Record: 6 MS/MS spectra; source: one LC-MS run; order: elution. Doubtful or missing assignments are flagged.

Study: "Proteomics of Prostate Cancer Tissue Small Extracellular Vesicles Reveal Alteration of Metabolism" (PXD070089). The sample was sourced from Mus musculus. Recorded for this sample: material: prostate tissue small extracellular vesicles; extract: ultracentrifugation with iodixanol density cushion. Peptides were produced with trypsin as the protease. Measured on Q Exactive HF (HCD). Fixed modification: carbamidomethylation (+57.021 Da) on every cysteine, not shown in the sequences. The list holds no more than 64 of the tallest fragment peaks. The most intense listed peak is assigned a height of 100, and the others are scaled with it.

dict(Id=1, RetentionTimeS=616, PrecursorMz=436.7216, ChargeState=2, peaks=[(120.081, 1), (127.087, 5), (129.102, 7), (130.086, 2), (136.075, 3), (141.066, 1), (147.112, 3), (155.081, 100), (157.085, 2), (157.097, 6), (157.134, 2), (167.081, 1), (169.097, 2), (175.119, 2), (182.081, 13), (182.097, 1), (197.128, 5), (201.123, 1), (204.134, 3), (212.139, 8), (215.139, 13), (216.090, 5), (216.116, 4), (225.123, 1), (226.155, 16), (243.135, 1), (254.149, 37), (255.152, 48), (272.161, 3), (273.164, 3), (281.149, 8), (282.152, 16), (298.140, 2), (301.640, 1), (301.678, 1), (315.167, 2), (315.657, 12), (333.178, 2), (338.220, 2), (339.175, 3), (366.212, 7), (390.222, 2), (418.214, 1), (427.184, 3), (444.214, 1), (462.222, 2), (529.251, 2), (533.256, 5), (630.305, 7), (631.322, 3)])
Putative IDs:
* ELPAEEGK - probable
Modifications: none; Chemical formula: C37H61N9O15; Calculated monoisotopic mass: 871.4287 Da; Explained intensity: 16%; Residues the ladder does not order: E1-L2
Matched peaks: a2 (215.14); y6^2 (315.66); y1-H2O (129.10); y6 (630.31); y5 (533.26); y2 (204.13); y1 (147.11); y4 (462.22); y3-H2O (315.17); y1-NH3 (130.09); y3 (333.18); b2-H2O (225.12); b2 (243.14); y4-H2O (444.21)

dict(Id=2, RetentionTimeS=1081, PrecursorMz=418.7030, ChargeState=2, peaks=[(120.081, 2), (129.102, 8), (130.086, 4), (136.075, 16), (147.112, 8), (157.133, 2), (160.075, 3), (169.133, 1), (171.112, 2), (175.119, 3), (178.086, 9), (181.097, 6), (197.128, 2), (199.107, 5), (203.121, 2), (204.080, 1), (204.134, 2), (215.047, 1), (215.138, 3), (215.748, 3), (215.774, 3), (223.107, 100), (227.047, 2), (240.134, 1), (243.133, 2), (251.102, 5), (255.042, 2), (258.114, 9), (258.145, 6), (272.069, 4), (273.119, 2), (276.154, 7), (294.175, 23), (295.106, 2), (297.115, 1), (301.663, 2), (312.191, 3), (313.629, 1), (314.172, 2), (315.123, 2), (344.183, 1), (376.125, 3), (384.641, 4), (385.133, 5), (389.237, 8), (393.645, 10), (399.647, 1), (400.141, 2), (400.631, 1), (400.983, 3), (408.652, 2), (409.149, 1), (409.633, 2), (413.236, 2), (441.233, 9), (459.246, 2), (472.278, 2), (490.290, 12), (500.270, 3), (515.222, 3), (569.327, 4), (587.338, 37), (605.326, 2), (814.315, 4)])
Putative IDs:
* ACDPVFK - uncertain
Matched peaks: y2 (294.18); y1 (147.11); y1-H2O (129.10); y1-NH3 (130.09); imm. F (120.08); y5 (605.33); a2 (204.08)

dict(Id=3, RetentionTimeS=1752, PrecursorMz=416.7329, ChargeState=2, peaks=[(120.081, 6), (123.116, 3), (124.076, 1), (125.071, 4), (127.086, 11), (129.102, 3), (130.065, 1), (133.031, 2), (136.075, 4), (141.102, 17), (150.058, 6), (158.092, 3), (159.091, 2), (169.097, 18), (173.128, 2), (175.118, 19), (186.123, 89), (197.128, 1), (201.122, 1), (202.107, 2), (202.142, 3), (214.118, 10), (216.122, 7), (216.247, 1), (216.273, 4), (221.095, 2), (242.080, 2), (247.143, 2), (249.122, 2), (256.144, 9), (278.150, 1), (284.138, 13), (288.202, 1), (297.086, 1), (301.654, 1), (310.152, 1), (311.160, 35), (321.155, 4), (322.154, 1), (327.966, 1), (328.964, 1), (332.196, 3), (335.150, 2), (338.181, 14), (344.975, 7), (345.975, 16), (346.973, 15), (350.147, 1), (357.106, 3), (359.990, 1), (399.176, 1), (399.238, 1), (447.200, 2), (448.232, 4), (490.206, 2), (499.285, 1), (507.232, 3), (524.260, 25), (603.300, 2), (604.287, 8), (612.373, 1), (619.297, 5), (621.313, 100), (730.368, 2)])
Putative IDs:
* KAEIGIAM - outside chance
Matched peaks: y1 (150.06); y2 (221.10); b6 (612.37); b5 (499.29)

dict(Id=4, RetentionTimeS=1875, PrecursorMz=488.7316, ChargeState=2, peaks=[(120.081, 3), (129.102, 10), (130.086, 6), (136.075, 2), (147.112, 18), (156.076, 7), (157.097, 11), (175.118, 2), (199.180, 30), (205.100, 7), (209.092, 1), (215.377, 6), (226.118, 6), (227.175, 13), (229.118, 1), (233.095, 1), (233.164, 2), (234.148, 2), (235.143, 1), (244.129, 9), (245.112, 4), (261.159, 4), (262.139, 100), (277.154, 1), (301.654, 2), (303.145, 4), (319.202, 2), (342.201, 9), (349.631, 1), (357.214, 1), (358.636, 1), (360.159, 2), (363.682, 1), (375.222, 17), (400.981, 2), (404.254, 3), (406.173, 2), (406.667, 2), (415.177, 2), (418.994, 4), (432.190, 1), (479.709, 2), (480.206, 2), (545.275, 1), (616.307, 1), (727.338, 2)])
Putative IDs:
* TMQALEFH - probable
Modifications: none; Chemical formula: C43H65N11O13S; Calculated monoisotopic mass: 975.4484 Da; Explained intensity: 9%; Residues the ladder does not order: T1-M2
Matched peaks: a2 (205.10); y1 (156.08); y2 (303.15); imm. F (120.08); y6-NH3 (727.34); b4 (432.19); b2 (233.10); b5 (545.28); y6-H2O^2 (363.68); y5 (616.31)

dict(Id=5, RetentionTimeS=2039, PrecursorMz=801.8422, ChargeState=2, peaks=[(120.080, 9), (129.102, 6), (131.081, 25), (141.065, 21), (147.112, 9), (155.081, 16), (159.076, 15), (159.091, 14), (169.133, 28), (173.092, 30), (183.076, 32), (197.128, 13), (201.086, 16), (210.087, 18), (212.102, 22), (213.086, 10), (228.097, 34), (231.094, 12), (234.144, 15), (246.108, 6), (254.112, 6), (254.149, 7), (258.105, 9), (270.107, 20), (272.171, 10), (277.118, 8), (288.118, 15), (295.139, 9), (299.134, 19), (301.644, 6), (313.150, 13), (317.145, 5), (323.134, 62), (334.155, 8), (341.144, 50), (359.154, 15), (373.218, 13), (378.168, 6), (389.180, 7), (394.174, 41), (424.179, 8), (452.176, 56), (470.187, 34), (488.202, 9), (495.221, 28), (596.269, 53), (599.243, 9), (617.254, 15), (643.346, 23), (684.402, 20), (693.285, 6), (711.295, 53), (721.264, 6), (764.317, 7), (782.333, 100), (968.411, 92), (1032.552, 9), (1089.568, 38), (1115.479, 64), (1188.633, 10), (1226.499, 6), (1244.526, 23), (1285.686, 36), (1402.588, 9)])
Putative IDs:
* EAGTEFWADTTCSK - secure
Modifications: only the fixed ones; Chemical formula: C68H99N17O26S; Calculated monoisotopic mass: 1601.6668 Da; Explained intensity: 61%; Residues the ladder does not order: E1-A2
Matched peaks: y7 (782.33); y8 (968.41); y9 (1115.48); y6 (711.30); y5 (596.27); b4-H2O (341.14); y3 (394.17); b5-H2O (470.19); b2-H2O (183.08); a2 (173.09); y4 (495.22); int GT-CO (131.08); y10 (1244.53); int GT-H2O (141.07); int GTE-H2O (270.11); b2 (201.09); int GT (159.08); int GTE (288.12); y2 (234.14); b4 (359.15); b6-H2O (617.25); imm. W (159.09); imm. F (120.08); y12 (1402.59); b5 (488.20); y1 (147.11); b3 (258.11); int FW (334.16); int EF (277.12); y7-H2O (764.32); y6-H2O (693.29); y1-H2O (129.10); int TEF (378.17)

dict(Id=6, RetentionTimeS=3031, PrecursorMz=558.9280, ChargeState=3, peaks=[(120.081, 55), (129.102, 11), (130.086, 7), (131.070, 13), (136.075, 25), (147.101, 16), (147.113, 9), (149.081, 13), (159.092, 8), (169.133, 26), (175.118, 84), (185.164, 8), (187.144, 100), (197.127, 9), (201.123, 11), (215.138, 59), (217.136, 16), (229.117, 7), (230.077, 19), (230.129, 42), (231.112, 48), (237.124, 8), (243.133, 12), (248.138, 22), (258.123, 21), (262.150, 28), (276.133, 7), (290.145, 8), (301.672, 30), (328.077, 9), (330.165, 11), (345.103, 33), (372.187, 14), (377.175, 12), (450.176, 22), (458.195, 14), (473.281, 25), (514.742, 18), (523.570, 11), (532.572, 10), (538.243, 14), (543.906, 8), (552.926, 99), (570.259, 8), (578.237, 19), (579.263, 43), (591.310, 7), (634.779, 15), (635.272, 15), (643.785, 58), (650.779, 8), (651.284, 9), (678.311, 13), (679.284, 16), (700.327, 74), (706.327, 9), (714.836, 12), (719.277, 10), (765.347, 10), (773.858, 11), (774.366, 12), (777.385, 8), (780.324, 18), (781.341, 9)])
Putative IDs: unassigned